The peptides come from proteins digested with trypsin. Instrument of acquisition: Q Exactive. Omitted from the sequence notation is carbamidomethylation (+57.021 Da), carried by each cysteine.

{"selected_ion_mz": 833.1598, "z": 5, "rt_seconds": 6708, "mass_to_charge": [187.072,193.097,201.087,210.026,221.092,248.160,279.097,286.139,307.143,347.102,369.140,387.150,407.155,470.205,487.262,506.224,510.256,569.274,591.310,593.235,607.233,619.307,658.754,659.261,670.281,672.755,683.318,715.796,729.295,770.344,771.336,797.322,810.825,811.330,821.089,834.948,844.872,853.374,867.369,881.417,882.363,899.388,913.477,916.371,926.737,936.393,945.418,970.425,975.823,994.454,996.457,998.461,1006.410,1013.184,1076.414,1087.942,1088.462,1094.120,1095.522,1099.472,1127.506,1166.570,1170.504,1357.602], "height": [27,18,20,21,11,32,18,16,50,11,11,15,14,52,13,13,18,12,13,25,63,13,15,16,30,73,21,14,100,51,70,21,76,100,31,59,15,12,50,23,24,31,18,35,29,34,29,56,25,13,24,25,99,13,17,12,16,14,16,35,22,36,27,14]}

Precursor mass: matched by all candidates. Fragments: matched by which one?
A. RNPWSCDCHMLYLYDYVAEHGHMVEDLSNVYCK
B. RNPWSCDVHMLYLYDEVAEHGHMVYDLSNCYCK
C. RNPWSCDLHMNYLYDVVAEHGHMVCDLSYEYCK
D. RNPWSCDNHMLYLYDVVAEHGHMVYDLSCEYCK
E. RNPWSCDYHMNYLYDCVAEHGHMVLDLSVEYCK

A.

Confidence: 99%
Peaks accounted for:
201.087 → int AE
279.097 → int YD
307.143 → y2
470.205 → y3
569.274 → y4
607.233 → b9++
672.755 → b10++
683.318 → y5
729.295 → b11++
770.344 → y6
810.825 → b12++
811.330 → b12++ 13C
844.872 → y14++
867.369 → b13++
916.371 → b7
936.393 → y16-NH3++
994.454 → y17++
998.461 → y8
1006.410 → b15++
1076.414 → b8
1087.942 → b16++
1127.506 → y9
1357.602 → y11
Probable second peptide in the scan: GYGEVLTTCCGEAEAQTCFDTK, 3+, precursor 833.02. Ions: b2 221.092, y2 248.160, b4 407.155, b5 506.224, y4 510.256, b6 619.307, y5 670.281, y6 771.336, y7 899.388, y8 970.425, y9 1099.472, y10 1170.504